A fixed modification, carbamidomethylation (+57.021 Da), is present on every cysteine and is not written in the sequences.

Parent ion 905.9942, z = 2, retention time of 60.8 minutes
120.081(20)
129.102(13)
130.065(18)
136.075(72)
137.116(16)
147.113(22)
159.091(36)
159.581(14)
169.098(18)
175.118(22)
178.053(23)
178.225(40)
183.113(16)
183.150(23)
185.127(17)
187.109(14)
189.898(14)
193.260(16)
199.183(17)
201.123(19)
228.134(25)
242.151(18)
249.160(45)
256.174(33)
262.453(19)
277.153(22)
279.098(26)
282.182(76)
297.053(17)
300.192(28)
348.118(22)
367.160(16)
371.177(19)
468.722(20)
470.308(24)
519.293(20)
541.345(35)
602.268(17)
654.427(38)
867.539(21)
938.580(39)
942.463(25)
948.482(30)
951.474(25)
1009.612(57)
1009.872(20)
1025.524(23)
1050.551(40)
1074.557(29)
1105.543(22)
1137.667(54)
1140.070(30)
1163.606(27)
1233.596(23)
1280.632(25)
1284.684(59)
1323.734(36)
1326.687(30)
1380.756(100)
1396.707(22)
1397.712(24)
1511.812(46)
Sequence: ISVMGGEQAANVLATITK[Label:13C(6)15N(2)] (0.99)
PTMs: a heavy SILAC label on K18; Elemental formula: C71[13C]6H135N19[15N]2O26S; Theoretical neutral mass: 1809.9750 Da; Precursor mass error: -0.6 ppm; Matched intensity: 36%; Bonds covered: 12 of 17; Source protein: Methylcrotonoyl-CoA carboxylase beta chain, mitochondrial (MCCC2, Q9HCC0); Protein positions: 470-487; Protein's organism: Homo sapiens; Measured neutral mass: 1809.974 Da; Order not fixed by the main ion series: I1-S2, G6-E7, N11-V12, T15-I16, T17-K18
Marked peaks:
- 256.174: y2 +TK[Label:13C(6)15N(2)]
- 470.308: y4 +TI
- 541.345: y5 +A
- 654.427: y6 +L
- 867.539: y8 +NV
- 938.580: y9 +A
- 1009.612: y10 +A
- 1137.667: y11 +Q
- 1323.734: y13 +GE
- 1380.756: y14 +G
- 1511.812: y15 +M
- 201.123: b2 +IS
- 300.192: b3 +V
- 137.116: y1-H2O
- 183.113: b2-H2O
- 282.182: b3-H2O

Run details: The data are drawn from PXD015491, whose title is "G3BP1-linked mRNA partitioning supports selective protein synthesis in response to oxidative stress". Sample source (organism): Homo sapiens. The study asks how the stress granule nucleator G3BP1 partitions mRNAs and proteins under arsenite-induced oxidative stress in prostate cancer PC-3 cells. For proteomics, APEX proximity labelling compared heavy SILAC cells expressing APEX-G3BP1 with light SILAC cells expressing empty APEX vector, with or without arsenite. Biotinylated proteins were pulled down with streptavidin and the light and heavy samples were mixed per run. Recorded for this sample: strain: PC-3; material: cells; extract: streptavidin pull-down of APEX-biotinylated proteins; silac mix: light empty-vector APEX control and heavy APEX-G3BP1. Cleavage enzyme: trypsin. Spectra from Orbitrap Fusion Lumos, fragmentation method HCD.